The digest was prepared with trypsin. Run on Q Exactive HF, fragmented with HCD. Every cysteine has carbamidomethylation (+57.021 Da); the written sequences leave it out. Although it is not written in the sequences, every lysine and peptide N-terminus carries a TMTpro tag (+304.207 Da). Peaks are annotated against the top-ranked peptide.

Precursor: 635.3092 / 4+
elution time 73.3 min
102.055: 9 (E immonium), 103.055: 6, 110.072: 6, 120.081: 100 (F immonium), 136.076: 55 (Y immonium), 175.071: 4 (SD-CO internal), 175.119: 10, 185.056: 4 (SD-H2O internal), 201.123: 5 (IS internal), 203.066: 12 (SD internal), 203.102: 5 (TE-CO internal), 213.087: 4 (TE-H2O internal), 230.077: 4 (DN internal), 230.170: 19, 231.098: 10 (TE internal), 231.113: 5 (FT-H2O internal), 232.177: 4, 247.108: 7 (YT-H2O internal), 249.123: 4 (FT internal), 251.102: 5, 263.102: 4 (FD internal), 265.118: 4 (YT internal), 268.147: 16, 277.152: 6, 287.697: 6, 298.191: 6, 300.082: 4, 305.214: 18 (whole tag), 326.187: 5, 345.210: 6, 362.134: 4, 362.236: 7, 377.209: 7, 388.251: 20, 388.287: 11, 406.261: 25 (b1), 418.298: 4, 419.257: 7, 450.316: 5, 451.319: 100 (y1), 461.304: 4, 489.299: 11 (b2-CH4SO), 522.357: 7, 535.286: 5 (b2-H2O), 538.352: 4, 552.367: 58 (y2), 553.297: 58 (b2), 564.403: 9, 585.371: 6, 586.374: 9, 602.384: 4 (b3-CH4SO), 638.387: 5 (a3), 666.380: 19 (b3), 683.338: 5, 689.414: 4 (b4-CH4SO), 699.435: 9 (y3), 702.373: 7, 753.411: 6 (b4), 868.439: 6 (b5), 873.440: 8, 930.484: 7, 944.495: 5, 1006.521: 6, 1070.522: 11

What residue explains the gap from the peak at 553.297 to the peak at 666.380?
Measured gap 113.083 versus residue mass 113.084: a match to leucine or isoleucine (L/I).

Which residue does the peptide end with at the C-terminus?
It is lysine (K).

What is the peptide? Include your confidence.
TM(ox)ISDSDYTEFDNFTK, 99%

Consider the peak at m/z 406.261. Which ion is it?
m/z 406.261 is identified as b1, representing the first residue (T), charge 1+.

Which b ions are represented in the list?
b1, b2, b3, b4 and b5.

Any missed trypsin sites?
Missed cleavages: none.

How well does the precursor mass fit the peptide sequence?
Referenced to the computed m/z of 635.3105, the error is -2.0 ppm.